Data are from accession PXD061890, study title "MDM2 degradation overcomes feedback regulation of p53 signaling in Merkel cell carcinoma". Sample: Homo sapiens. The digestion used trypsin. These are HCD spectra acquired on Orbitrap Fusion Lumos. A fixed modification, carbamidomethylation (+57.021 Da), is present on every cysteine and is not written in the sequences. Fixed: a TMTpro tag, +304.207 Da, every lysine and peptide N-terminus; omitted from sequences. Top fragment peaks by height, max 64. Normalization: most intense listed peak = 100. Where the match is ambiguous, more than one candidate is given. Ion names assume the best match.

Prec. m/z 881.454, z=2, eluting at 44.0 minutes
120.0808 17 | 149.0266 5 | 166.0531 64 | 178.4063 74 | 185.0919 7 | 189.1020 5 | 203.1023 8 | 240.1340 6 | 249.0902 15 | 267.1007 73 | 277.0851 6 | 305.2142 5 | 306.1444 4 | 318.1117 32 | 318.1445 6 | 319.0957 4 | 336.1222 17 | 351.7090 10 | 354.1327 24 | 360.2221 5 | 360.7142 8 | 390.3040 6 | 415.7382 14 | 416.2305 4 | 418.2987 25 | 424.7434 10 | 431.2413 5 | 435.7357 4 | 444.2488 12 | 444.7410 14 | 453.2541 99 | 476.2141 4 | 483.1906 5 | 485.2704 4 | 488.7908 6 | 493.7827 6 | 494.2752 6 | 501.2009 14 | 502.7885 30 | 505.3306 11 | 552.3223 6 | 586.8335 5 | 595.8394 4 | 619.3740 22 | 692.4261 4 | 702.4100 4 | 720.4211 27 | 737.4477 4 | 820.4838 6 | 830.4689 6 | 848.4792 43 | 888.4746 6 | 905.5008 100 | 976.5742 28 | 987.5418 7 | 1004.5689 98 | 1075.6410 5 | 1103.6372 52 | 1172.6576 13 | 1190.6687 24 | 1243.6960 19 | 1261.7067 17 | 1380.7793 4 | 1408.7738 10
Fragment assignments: immonium F 120.0808 | y1 166.0531 | y2-CH4SO 203.1023 | y2-H2O 249.0902 | y2 267.1007 | cleaved tag 305.2142 | int(SAF) 306.1444 | y3-H2O 336.1222 | y3 354.1327 | a1 390.3040 | b1 418.2987 | y4-H2O 483.1906 | y4 501.2009 | b2 505.3306 | b3 619.3740 | a4 692.4261 | b4-H2O 702.4100 | b4 720.4211 | a5 820.4838 | b5-H2O 830.4689 | b5 848.4792 | b6-NH3 888.4746 | b6 905.5008 | a7 976.5742 | b7-NH3 987.5418 | b7 1004.5689 | a8 1075.6410 | b8 1103.6372 | b9-H2O 1172.6576 | b9 1190.6687 | b10-H2O 1243.6960 | b10 1261.7067 | a11 1380.7793 | b11 1408.7738
Best match: LSNTQGVVSAFSTM(ox)
ID confidence: confident, 99%
PTMs: oxidation on M14 | Formula: C69[13C]7H125N17[15N]2O26S | Calculated monoisotopic mass: 1760.8939 Da | Matched intensity: 66% | Bond coverage: 13 of 13 | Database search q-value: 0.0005 | Organism: Homo sapiens | Measured neutral mass: 1760.893 Da | Specificity: one end was not made by the enzyme